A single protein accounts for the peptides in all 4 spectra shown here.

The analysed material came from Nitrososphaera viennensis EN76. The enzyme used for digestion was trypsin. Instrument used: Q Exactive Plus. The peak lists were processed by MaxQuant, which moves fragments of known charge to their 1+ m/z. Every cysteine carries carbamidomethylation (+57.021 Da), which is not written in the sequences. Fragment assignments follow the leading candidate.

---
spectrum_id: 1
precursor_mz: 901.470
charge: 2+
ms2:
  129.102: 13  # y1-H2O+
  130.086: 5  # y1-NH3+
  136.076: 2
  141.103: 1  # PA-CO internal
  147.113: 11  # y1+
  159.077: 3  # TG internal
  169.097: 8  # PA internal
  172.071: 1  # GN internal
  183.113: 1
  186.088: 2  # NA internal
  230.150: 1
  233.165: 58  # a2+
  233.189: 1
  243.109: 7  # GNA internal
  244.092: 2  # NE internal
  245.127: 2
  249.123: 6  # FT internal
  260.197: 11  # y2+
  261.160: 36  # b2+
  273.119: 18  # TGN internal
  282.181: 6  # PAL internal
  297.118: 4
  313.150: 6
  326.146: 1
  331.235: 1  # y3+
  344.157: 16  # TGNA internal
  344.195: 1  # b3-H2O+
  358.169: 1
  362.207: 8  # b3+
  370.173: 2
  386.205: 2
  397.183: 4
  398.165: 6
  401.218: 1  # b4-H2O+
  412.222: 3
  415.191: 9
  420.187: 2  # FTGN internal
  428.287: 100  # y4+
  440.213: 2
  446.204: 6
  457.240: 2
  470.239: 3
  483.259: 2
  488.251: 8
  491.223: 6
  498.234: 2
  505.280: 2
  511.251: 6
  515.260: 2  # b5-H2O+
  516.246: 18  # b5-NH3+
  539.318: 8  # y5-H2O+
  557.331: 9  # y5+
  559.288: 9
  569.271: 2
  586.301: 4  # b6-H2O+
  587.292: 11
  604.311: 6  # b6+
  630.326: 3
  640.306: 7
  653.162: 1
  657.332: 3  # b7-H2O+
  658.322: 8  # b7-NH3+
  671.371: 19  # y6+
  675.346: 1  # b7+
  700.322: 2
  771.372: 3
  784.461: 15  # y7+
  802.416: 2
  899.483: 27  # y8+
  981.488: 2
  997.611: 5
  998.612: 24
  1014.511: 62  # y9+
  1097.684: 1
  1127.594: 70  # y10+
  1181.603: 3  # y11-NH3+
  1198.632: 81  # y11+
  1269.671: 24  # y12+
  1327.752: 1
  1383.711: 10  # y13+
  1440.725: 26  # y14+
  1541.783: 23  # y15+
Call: LFTGNAALDDLNEPALK - 99%

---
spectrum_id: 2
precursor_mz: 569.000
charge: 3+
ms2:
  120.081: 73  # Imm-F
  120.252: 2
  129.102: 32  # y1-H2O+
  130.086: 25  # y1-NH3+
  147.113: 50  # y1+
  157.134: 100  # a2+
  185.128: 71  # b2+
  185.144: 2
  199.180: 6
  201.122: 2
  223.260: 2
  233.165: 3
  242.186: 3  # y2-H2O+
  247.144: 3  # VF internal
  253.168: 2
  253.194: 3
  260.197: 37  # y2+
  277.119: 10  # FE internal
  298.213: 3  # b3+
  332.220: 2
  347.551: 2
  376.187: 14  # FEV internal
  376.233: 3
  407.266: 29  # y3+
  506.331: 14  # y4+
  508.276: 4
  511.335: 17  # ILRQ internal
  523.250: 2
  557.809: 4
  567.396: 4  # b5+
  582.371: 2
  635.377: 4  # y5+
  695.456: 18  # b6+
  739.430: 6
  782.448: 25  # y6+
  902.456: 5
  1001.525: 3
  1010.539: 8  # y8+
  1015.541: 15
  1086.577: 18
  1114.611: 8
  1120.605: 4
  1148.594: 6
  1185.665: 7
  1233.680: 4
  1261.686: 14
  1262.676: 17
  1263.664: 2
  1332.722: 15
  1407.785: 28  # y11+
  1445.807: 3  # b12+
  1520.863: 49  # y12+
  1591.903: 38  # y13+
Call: LAILRQPMFEVFIK - 99%

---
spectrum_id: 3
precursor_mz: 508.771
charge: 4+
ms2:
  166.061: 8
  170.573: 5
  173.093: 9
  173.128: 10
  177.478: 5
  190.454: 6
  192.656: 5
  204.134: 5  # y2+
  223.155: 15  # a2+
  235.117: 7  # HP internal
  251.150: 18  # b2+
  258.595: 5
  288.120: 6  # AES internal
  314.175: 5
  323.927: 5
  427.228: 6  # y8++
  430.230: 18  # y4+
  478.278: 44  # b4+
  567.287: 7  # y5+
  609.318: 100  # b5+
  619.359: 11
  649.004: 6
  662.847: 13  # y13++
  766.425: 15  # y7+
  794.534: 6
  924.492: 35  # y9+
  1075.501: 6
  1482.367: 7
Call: HIINMVAESIASAKHPEGK - 99%

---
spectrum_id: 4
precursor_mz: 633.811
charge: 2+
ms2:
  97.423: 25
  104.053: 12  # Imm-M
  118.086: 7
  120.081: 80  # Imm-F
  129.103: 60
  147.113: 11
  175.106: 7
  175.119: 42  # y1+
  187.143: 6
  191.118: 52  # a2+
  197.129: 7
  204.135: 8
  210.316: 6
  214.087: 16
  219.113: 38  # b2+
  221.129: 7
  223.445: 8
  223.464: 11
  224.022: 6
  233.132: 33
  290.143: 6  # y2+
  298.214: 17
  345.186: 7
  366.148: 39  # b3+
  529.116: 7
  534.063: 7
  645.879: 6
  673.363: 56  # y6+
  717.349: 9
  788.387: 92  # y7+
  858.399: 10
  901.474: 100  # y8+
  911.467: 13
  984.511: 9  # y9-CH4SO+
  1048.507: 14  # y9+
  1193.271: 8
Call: AFM[Oxidation]IDGNVLDR - 99%

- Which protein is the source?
  Uncharacterized protein (NVIE_005330, A0A060HDC1).

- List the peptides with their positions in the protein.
  AFMIDGNVLDR (132-142), LFTGNAALDDLNEPALK (143-159), LAILRQPMFEVFIK (186-199), HIINMVAESIASAKHPEGK (522-540).

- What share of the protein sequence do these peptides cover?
  Coverage: 61 of 565 residues, 11%.